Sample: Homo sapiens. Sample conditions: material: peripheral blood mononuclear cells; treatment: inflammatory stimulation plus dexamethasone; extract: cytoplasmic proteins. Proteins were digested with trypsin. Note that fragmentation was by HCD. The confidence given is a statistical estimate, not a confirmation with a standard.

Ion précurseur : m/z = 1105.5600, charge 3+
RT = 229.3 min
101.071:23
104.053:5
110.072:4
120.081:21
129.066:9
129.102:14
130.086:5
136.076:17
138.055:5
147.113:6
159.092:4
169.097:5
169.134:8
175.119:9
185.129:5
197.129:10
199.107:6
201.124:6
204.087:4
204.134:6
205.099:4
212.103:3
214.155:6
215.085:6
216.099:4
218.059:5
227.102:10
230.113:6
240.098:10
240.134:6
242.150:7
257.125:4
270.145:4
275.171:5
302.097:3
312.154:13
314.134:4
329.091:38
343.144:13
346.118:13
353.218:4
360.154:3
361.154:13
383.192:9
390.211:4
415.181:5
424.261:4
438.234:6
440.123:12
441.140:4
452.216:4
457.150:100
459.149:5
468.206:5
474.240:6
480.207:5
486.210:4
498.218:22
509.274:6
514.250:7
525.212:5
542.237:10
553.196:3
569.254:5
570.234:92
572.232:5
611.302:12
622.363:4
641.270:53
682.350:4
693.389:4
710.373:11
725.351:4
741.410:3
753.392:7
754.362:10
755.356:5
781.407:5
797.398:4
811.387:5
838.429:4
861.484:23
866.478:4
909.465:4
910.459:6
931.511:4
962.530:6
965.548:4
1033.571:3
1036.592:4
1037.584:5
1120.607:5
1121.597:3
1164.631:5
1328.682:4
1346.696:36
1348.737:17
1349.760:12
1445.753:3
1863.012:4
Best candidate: C(cam)GQQLAIEAPVDADLVSTVPESATPAALAYAGK via the M+1 peak
How sure: 90%
Protein match: Amidophosphoribosyltransferase (PPAT, Q06203)
Residues: 306-338
Taxon: Homo sapiens
Order not fixed by the main ion series: C1-G2, Q4-A6, I7-T18, P20-E21, P25-A26
Peak annotations: b4-NH3 = 457.150; b5-NH3 = 570.234; b6-NH3 = 641.270; b3-NH3 = 329.091; y14 = 1346.696; Q immonium = 101.071; y9 = 861.484; PVDAD internal = 498.218; Y immonium = 136.076; y1-H2O = 129.102; PVD internal = 312.154; b3 = 346.118; PVDADL internal = 611.302; PV internal = 197.129; b7-NH3 = 754.362; PE internal = 227.102; APVD internal = 383.192; AG internal = 129.066; PV-CO internal = 169.134; QL internal = 242.150; QL-CO internal = 214.155; y1 = 147.113; TP internal = 199.107; y10 = 962.530; PAA internal = 240.134; y2 = 204.134; y5 = 509.274; y4 = 438.234; TV internal = 201.124; y3 = 275.171; AP internal = 169.097; b2 = 218.059; y12 = 1120.607; b5-H2O = 569.254; LA internal = 185.129; DADL internal = 415.181; y1-NH3 = 130.086; y6 = 622.363; PES internal = 314.134; QQ internal = 257.125; y7 = 693.389; ATP internal = 270.145; PAAL internal = 353.218; y27^2 = 1328.682; y15 = 1445.753; y11 = 1033.571; DAD internal = 302.097